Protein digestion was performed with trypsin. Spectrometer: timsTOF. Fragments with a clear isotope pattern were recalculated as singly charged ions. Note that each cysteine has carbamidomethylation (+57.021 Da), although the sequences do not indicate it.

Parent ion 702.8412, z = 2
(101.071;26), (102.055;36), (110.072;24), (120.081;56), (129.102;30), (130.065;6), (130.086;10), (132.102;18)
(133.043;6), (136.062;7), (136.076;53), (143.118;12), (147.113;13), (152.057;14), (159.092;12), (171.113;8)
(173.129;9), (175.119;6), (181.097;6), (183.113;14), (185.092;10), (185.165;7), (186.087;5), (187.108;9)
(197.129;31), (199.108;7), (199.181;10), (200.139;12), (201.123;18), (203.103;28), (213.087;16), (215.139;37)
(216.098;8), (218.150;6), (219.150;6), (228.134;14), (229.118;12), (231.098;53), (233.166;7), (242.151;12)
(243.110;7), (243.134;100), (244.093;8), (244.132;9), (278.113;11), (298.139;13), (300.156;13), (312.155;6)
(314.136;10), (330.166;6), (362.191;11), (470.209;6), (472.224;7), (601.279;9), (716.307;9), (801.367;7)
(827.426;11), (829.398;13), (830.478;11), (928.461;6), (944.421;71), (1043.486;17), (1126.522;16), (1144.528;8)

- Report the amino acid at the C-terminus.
  Leucine or isoleucine, i.e. L/I.

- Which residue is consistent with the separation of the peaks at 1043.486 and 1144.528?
  The difference is 101.042, which corresponds to threonine (T), residue mass 101.048.

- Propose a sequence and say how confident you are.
  LEDKDDLDVTEL (99%)

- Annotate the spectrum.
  {"132.102": "y1", "362.191": "y3", "243.134": "b2", "601.279": "b5", "716.307": "b6", "829.398": "b7", "944.421": "b8", "1043.486": "b9", "1144.528": "b10", "1126.522": "b10-H2O", "215.139": "a2", "330.166": "a3", "102.055": "imm E"}

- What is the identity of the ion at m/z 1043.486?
  m/z 1043.486 corresponds to b9, i.e. the first 9 residues (LEDKDDLDV), charge 1+.

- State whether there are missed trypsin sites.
  Uncut after K4; total 1.

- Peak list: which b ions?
  b2, b5, b6, b7, b8, b9 and b10.

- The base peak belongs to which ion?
  Ion b2 is the peak at m/z 243.134: the first 2 residues (LE), charge 1+.